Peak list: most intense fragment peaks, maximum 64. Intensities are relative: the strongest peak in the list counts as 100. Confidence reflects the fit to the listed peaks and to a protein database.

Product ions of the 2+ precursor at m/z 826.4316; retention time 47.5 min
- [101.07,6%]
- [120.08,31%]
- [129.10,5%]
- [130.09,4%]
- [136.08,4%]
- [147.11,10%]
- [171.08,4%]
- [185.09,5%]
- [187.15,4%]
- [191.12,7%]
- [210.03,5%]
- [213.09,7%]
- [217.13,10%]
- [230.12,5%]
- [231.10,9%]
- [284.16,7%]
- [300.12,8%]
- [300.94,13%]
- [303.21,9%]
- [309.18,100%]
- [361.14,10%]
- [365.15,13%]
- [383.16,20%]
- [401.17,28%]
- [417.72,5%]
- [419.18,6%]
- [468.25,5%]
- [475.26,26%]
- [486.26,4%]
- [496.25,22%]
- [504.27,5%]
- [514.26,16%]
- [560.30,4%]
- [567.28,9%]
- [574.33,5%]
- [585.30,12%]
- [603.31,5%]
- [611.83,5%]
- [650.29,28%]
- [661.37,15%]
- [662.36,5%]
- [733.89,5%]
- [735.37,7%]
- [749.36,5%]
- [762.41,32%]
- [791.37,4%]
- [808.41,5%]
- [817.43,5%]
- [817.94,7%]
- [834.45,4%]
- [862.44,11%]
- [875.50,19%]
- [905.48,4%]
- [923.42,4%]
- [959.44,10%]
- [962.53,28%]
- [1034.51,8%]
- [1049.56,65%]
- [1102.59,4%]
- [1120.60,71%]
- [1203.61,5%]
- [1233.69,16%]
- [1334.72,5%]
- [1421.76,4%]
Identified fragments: y1+ = 147.11, y3+ = 303.21, y5+ = 475.26, y6+ = 574.33, y7+ = 661.37, y8+ = 762.41, y9+ = 875.50, y10+ = 962.53, y11+ = 1049.56, y12+ = 1120.60, y13+ = 1233.69, y15+ = 1421.76, b2+ = 231.10, b4+ = 419.18, b6+ = 603.31, y1-H2O+ = 129.10, y1-NH3+ = 130.09, y12-H2O+ = 1102.59, b2-H2O+ = 213.09, b3-H2O+ = 300.12, b4-H2O+ = 401.17, b5-H2O+ = 514.26, b6-H2O+ = 585.30, p-H2O++ = 817.43
Top candidate: ETSTLASSITSVGDGVK [0.99]
Modified residues: none; Formula: C68H118N18O29; Monoisotopic mass: 1650.8312 Da; Species: Leuconostoc gelidum; Order not shown by the fragments: E1-T2, S3-T4, G13-D14, G15-V16

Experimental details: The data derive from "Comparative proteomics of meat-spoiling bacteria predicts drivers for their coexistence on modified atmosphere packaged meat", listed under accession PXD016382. Recorded for this sample: material: bacterial cells; medium: meat simulation medium; time: exponential growth phase. Cleaved with trypsin. Instrument = Q Exactive HF-X; fragmentation = HCD.